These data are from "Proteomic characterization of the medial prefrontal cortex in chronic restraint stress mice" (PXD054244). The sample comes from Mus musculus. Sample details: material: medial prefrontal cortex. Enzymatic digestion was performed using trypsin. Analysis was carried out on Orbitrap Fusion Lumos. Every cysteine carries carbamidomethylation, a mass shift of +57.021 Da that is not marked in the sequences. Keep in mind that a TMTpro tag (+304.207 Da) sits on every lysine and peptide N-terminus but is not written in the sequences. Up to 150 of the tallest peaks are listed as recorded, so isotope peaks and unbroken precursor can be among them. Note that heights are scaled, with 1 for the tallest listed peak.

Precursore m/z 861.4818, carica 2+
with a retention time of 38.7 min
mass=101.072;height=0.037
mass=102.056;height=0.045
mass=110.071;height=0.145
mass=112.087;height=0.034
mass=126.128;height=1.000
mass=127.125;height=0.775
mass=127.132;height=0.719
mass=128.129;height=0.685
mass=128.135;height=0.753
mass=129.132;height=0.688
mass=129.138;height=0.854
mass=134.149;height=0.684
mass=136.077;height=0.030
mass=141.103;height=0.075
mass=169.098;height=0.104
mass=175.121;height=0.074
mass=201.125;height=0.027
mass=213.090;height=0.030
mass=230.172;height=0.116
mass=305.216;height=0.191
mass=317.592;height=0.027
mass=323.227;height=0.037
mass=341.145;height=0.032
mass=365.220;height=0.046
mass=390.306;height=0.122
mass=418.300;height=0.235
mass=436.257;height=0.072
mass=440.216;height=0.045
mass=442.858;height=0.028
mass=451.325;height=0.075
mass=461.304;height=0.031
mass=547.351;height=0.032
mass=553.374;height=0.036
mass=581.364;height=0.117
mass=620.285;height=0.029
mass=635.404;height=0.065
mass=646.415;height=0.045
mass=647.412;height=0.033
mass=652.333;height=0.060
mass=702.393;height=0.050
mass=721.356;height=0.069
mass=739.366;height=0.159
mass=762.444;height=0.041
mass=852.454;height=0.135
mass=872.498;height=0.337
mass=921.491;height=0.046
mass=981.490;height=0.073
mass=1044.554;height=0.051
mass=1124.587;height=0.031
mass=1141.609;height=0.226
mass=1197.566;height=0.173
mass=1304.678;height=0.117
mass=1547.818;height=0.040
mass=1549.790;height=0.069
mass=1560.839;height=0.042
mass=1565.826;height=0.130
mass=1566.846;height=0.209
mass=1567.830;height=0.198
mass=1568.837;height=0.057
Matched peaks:
- 175.121: y1
- 702.393: y7
- 872.498: y9
- 1044.554: y11
- 1141.609: y12
- 1304.678: y13
- 418.300: b1
- 581.364: b2
- 921.491: b6
- 1547.818: b13
- 1124.587: y12-NH3
- 390.306: a1
- 553.374: a2
- 341.145: int(PGDA)
- 440.216: int(PGDAV)
- 101.072: imm(Q)
- 112.087: imm(R-NH3)
- 136.077: imm(Y)
- 305.216: cleaved tag
- 126.128: reporter
- 127.125: reporter
- 127.132: reporter
- 128.129: reporter
- 128.135: reporter
- 129.132: reporter
- 129.138: reporter
- 134.149: reporter
Leading candidate: LYPGDAVSLQGAAR
Confidence in the match: very strong
Modified residues: only the fixed ones; Calculated monoisotopic mass: 1720.9433 Da; Precursor mass error: +3.4 ppm; Matched intensity: 76%; Cleavages seen: 7 of 13; Source protein: Carbohydrate sulfotransferase 2 (Chst2, Q80WV3); Residues: 204-217; Taxon: Mus musculus; Precursor neutral mass: 1720.949 Da